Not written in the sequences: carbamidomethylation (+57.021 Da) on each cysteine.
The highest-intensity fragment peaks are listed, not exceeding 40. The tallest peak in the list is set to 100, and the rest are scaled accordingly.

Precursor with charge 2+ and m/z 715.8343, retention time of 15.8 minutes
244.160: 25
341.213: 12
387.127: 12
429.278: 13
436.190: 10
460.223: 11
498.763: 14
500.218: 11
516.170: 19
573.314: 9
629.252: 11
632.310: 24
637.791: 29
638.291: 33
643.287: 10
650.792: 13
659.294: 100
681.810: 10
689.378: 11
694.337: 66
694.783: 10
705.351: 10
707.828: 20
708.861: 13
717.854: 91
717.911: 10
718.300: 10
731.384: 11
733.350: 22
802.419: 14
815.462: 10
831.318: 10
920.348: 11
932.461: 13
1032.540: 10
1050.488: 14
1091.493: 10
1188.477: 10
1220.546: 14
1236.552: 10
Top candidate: LPECEAVCGK[Carbamyl]PK [85%]
Molecular formula: C59H99N17O20S2; Theoretical neutral mass: 1429.6694 Da; Error: -10.7 ppm; Intensity explained: 33%; Cleavages seen: 8 of 11; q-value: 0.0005; Neutral mass: 1429.654 Da; Residues whose order the peaks leave open: C8-K10, P11-K12
Peaks accounted for: {"659.294": "y11^2+", "244.160": "y2", "632.310": "y5", "516.170": "int PECE", "802.419": "y7", "1220.546": "y10", "650.792": "y11-17^2+", "731.384": "y6", "500.218": "b4", "629.252": "b5", "1091.493": "y9"}

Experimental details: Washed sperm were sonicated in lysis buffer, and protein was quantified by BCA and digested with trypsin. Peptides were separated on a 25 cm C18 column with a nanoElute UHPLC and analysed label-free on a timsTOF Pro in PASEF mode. Experimental condition: organism: Macaca fascicularis; material: sperm. The digesting enzyme was trypsin. The mass spectrometer was timsTOF Pro.